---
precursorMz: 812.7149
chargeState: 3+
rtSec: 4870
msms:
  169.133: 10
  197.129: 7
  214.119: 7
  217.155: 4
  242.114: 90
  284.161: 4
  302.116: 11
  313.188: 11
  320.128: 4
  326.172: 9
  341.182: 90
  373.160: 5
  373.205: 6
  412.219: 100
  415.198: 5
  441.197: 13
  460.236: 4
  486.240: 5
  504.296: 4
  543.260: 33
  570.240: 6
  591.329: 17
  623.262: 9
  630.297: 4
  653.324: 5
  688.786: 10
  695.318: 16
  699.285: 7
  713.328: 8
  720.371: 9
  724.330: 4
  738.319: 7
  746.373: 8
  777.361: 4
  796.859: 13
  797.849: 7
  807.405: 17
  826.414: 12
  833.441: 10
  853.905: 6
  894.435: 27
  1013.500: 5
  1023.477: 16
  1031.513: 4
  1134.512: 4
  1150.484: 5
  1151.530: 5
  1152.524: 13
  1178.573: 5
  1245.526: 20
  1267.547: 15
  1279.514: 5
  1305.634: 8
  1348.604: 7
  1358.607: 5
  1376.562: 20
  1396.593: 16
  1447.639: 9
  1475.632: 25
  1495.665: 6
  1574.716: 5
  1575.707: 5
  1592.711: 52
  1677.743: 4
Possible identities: {"[Acetyl]-AQVAMSTLPVEDEESSESRMVV": 0.99}
PTMs: acetylation on the N-terminus | Theoretical neutral mass: 2435.1196 Da | Mass error: +1.3 ppm | Intensity explained: 71% | Bond coverage: 17 of 21 | Measured neutral mass: 2435.123 Da
Fragment annotation: int(PV-CO) 169.133, int(PV) 197.129, a2 214.119, y2 217.155, b2 242.114, int(MST-H2O) 302.116, a3 313.188, int(MST) 320.128, int(PVE) 326.172, b3 341.182, b4 412.219, int(PVED) 441.197, y4 504.296, b5 543.260, int(PVEDE) 570.240, y5 591.329, b6 630.297, int(PVEDEE) 699.285, b7-H2O 713.328, y6 720.371, y14²⁺ 796.859, y7 807.405, b8-H2O 826.414, y8 894.435, y9 1023.477, y10-H2O 1134.512, y10 1152.524, y11 1267.547, y12 1396.593, y13 1495.665, y14 1592.711

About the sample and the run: Sample source (organism): Homo sapiens. Sample conditions: strain: U2OS; treatment: untreated; time: 0 h; extract: His10-SUMO-2 conjugate purification (denaturing). Fragmentation by HCD.